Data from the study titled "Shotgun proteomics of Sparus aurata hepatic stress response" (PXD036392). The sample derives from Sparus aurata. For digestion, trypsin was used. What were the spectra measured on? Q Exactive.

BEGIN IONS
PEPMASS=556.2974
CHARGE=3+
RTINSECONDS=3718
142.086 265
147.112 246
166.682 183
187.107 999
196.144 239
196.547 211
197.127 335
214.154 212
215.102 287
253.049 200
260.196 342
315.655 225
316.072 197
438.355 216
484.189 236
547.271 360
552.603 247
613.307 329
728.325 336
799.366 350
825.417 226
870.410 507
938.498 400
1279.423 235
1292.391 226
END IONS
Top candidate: DVSSAGLVIANHQDIK, probable, 90%
PTMs: none | Elemental formula: C71H119N21O25 | Calculated monoisotopic mass: 1665.8686 Da | Error: +1.1 ppm | Cleavages seen: 5 of 15 | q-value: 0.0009 | From protein: Spectrin beta chain (SPTBN2, A0A671YL46)
Annotation: y1 147.11 | a2 187.11 | b2 215.10 | y2 260.20 | y7 825.42 | y8 938.50